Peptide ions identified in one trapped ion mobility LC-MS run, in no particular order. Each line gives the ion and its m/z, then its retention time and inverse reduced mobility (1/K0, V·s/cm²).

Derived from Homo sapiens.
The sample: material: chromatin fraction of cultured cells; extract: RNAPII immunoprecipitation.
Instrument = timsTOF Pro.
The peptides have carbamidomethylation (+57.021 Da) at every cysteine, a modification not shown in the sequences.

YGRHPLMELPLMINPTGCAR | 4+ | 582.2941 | 32.1 min | 0.887
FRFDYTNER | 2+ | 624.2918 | 18.5 min | 0.913
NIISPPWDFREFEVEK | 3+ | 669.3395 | 37.1 min | 0.858
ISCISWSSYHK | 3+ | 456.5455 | 18.9 min | 0.752
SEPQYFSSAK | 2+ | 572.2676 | 14.5 min | 0.850
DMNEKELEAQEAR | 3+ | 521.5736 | 13.8 min | 0.784
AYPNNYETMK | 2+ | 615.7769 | 13.9 min | 0.858
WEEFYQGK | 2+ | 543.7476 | 20.4 min | 0.843
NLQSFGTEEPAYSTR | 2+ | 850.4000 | 20.9 min | 1.021
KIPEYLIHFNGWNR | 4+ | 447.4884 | 28.9 min | 0.753
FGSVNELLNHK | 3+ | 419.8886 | 22.2 min | 0.755
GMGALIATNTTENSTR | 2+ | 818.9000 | 20.6 min | 1.016
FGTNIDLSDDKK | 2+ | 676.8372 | 17.1 min | 0.956
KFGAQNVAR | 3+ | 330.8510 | 8.0 min | 0.668
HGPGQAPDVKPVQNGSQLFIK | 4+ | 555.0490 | 20.1 min | 0.856
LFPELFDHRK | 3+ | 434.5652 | 24.4 min | 0.698
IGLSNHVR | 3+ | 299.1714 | 9.9 min | 0.657
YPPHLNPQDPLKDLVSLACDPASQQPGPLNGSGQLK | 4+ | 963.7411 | 38.8 min | 0.919
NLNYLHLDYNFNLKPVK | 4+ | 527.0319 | 31.1 min | 0.827
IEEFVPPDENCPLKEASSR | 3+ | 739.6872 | 23.2 min | 0.877
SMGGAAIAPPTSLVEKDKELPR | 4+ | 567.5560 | 23.6 min | 0.860
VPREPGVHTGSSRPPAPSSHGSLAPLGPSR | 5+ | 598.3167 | 13.7 min | 0.929
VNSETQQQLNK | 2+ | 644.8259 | 7.2 min | 0.880
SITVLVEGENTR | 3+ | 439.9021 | 22.3 min | 0.773
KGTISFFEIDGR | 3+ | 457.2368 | 28.2 min | 0.757
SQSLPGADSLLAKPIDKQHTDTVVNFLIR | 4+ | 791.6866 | 33.6 min | 1.014
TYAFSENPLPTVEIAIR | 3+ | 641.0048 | 38.3 min | 0.911
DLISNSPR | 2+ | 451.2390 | 14.4 min | 0.798
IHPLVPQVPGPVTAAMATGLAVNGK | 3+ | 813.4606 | 36.7 min | 0.945
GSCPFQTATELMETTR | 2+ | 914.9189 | 33.5 min | 1.055
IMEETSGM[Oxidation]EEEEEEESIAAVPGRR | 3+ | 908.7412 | 21.5 min | 1.092
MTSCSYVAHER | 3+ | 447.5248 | 9.0 min | 0.742
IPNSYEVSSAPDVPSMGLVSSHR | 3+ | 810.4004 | 27.6 min | 1.022
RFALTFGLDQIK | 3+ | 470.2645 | 33.3 min | 0.791
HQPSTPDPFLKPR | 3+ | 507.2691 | 15.4 min | 0.817
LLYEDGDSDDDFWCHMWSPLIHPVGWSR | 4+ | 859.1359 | 42.7 min | 1.027
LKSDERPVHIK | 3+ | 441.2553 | 6.7 min | 0.761
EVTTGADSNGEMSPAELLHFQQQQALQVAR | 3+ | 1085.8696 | 33.3 min | 1.053
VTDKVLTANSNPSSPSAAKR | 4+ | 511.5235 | 10.4 min | 0.813
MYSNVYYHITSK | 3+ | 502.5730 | 18.8 min | 0.790
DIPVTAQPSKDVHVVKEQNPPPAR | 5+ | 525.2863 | 15.1 min | 0.869